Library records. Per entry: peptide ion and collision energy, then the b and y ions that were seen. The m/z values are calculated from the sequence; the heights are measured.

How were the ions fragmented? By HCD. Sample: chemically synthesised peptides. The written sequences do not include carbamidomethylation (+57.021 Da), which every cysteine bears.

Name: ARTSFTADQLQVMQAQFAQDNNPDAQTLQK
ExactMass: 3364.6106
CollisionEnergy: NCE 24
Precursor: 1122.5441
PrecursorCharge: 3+
ions:
  147.1128: 20  # y1
  275.1714: 30  # y2
  388.2554: 19  # y3
  489.3031: 46  # y4
  546.2776: 5  # b10++
  563.2936: 7  # b5
  610.3069: 13  # b11++
  617.3617: 22  # y5
  659.8411: 24  # b12++
  664.3413: 7  # b6
  686.3286: 11  # y12++
  688.3988: 16  # y6
  721.8472: 7  # y13++
  725.3614: 10  # b13++
  735.3784: 10  # b7
  789.3907: 15  # b14++
  795.3813: 12  # y14++
  803.4258: 7  # y7
  824.9092: 26  # b15++
  850.4053: 18  # b8
  859.4106: 6  # y15++
  888.9385: 26  # b16++
  894.9292: 9  # y16++
  900.4785: 100  # y8
  958.9585: 5  # y17++
  962.4727: 25  # b17++
  978.4639: 17  # b9
  997.9913: 13  # b18++
  1014.5214: 26  # y9
  1024.4788: 6  # y18++
  1091.5480: 33  # b10
  1119.5341: 6  # b20++
  1128.5643: 21  # y10
  1176.5555: 6  # b21++
  1219.6066: 26  # b11
  1233.5769: 15  # b22++
  1243.5913: 36  # y11
  1318.6750: 32  # b12
  1371.6499: 26  # y12
  1439.1647: 6  # b26++
  1442.6870: 36  # y13
  1449.7155: 20  # b13
  1577.7740: 9  # b14
  1589.7554: 20  # y14
  1648.8112: 10  # b15
  1717.8140: 6  # y15

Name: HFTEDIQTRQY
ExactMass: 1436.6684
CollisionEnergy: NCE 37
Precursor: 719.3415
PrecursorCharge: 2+
ions:
  182.0812: 1  # y1
  285.1346: 100  # b2
  310.1397: 4  # y2
  466.2408: 7  # y3
  515.2249: 2  # b4
  564.7753: 1  # b9++
  567.2885: 8  # y4
  628.8046: 1  # b10++
  630.2518: 6  # b5
  695.3471: 9  # y5
  743.3359: 3  # b6
  808.4312: 40  # y6
  923.4581: 13  # y7
  1052.5007: 10  # y8
  1153.5483: 40  # y9
  1256.6018: 2  # b10
  1300.6168: 25  # y10

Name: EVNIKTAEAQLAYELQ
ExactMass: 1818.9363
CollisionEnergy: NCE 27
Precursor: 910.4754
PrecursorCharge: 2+
ions:
  147.0764: 73  # y1
  229.1183: 6  # b2
  260.1605: 100  # y2
  343.1612: 18  # b3
  389.2031: 17  # y3
  456.2453: 13  # b4
  478.7560: 1  # b9++
  542.7853: 37  # b10++
  552.2664: 23  # y4
  584.3402: 4  # b5
  599.3273: 67  # b11++
  623.3035: 9  # y5
  634.8459: 88  # b12++
  685.3879: 8  # b6
  716.3776: 22  # b13++
  736.3876: 8  # y6
  756.4250: 9  # b7
  780.8989: 19  # b14++
  796.4199: 2  # y14++
  837.4409: 4  # b15++
  864.4462: 5  # y7
  885.4677: 14  # b8
  935.4833: 2  # y8
  956.5048: 13  # b9
  1084.5634: 27  # b10
  1197.6473: 25  # b11
  1268.6844: 38  # b12
  1364.7056: 5  # y12
  1431.7478: 15  # b13
  1477.7897: 1  # y13
  1560.7904: 23  # b14
  1591.8326: 1  # y14
  1673.8745: 8  # b15

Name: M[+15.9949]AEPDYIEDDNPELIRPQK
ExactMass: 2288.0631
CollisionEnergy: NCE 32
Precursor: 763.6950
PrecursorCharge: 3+
ions:
  147.1128: 3  # y1
  219.0798: 100  # b2
  348.1224: 91  # b3
  372.2242: 20  # y3
  490.7980: 30  # y8++
  528.3253: 35  # y4
  547.8195: 5  # y9++
  605.3329: 4  # y10++
  641.4093: 21  # y5
  662.8464: 5  # y11++
  723.2654: 8  # b6
  727.3677: 20  # y12++
  754.4934: 26  # y6
  783.9097: 14  # y13++
  836.3495: 3  # b7
  865.4414: 12  # y14++
  883.5359: 12  # y7
  922.9549: 7  # y15++
  971.4813: 63  # y16++
  980.5887: 67  # y8
  1036.0026: 2  # y17++
  1071.5211: 2  # y18++
  1094.6317: 21  # y9
  1209.6586: 10  # y10
  1324.6855: 19  # y11
  1453.7281: 23  # y12
  1566.8123: 5  # y13
  1729.8755: 2  # y14

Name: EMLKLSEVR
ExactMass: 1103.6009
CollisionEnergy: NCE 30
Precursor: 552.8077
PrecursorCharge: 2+
ions:
  175.1190: 24  # y1
  261.0904: 42  # b2
  274.1874: 18  # y2
  366.2242: 20  # y6++
  374.1744: 7  # b3
  403.2299: 5  # y3
  422.7662: 23  # y7++
  488.2864: 53  # y8++
  490.2620: 59  # y4
  502.2694: 3  # b4
  603.3461: 100  # y5
  615.3535: 6  # b5
  731.4410: 63  # y6
  844.5251: 36  # y7

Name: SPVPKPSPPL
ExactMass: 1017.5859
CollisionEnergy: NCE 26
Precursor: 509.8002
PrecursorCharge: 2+
ions:
  132.1019: 1  # y1
  185.0921: 18  # b2
  229.1547: 9  # y2
  284.1605: 23  # b3
  303.6841: 1  # b6++
  326.2074: 19  # y3
  368.2236: 4  # y7++
  381.2133: 1  # b4
  395.7265: 9  # b8++
  413.2395: 1  # y4
  417.7578: 5  # y8++
  444.2529: 7  # b9++
  466.2842: 5  # y9++
  510.2922: 100  # y5
  606.3610: 2  # b6
  638.3872: 2  # y6
  693.3930: 9  # b7
  735.4399: 74  # y7
  790.4457: 3  # b8
  834.5084: 10  # y8
  931.5612: 1  # y9

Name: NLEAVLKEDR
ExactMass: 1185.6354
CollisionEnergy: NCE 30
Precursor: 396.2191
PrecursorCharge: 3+
ions:
  175.1190: 42  # y1
  228.1343: 9  # b2
  274.1454: 22  # y4++
  290.1459: 39  # y2
  330.6874: 57  # y5++
  380.2216: 34  # y6++
  415.7402: 79  # y7++
  419.1885: 98  # y3
  480.2614: 45  # y8++
  536.8035: 9  # y9++
  547.2834: 100  # y4
  660.3675: 89  # y5
  759.4359: 24  # y6
  830.4730: 16  # y7

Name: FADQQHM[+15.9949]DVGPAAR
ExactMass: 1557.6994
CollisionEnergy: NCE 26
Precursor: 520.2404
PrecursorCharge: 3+
ions:
  175.1190: 2  # y1
  207.6266: 4  # y4++
  219.1128: 20  # b2
  236.1373: 2  # y5++
  246.1561: 1  # y2
  317.1932: 1  # y3
  334.1397: 4  # b3
  364.1616: 1  # b6++
  414.2459: 7  # y4
  416.7027: 1  # y8++
  437.6793: 1  # b7++
  462.1983: 1  # b4
  471.2674: 26  # y5
  485.2322: 8  # y9++
  495.1927: 10  # b8++
  544.7269: 4  # b9++
  549.2615: 4  # y10++
  570.3358: 7  # y6
  573.2377: 1  # b10++
  590.2569: 1  # b5
  613.2908: 7  # y11++
  670.8042: 100  # y12++
  685.3628: 4  # y7
  706.3228: 55  # y13++
  727.3158: 1  # b6
  832.3982: 3  # y8
  969.4571: 2  # y9
  989.3782: 2  # b8
  1145.4680: 1  # b10

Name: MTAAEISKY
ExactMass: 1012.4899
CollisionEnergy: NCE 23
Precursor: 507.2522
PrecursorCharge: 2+
ions:
  182.0812: 14  # y1
  233.0954: 42  # b2
  304.1326: 7  # b3
  310.1761: 7  # y2
  375.1697: 7  # b4
  391.2082: 3  # y7++
  397.2082: 13  # y3
  416.7153: 4  # b8++
  441.7320: 5  # y8++
  504.2122: 7  # b5
  510.2922: 13  # y4
  617.2963: 6  # b6
  639.3348: 20  # y5
  704.3284: 5  # b7
  710.3719: 29  # y6
  781.4091: 100  # y7
  832.4233: 8  # b8
  882.4567: 52  # y8

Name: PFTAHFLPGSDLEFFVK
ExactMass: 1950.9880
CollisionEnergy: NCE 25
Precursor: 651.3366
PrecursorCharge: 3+
ions:
  147.1128: 4  # y1
  245.1284: 4  # b2
  246.1812: 2  # y2
  277.6397: 7  # b5++
  351.1739: 51  # b6++
  393.2496: 2  # y3
  407.7159: 45  # b7++
  417.2133: 1  # b4
  456.2423: 3  # b8++
  484.7531: 3  # b9++
  528.2691: 2  # b10++
  540.3181: 5  # y4
  554.2722: 15  # b5
  569.7926: 100  # y10++
  585.7825: 7  # b11++
  626.3346: 9  # y11++
  642.3246: 2  # b12++
  669.3607: 6  # y5
  701.3406: 18  # b6
  706.8459: 4  # b13++
  768.3983: 2  # y13++
  780.3801: 2  # b14++
  782.4447: 5  # y6
  814.4246: 36  # b7
  854.4407: 9  # y15++
  897.4716: 4  # y7
  927.9749: 5  # y16++
  984.5037: 4  # y8
  1041.5251: 8  # y9
  1138.5779: 41  # y10
  1170.5579: 1  # b11
  1251.6620: 2  # y11

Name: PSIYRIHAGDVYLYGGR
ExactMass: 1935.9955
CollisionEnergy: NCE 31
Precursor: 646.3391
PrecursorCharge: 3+
ions:
  175.1190: 13  # y1
  185.0921: 20  # b2
  289.1619: 11  # y3
  298.1761: 4  # b3
  434.2454: 27  # b7++
  452.2252: 34  # y4
  469.7640: 22  # b8++
  498.2747: 9  # b9++
  555.7881: 82  # b10++
  565.3093: 38  # y5
  604.2964: 7  # y11++
  605.3224: 40  # b11++
  617.3406: 8  # b5
  686.8541: 26  # b12++
  728.3726: 45  # y6
  730.4246: 6  # b6
  738.8890: 9  # y13++
  743.3961: 9  # b13++
  820.4206: 36  # y14++
  827.4410: 22  # y7
  867.4835: 11  # b7
  876.9626: 53  # y15++
  920.4786: 100  # y16++
  942.4680: 10  # y8
  999.4894: 20  # y9
  1070.5265: 15  # y10
  1110.5691: 6  # b10
  1209.6375: 6  # b11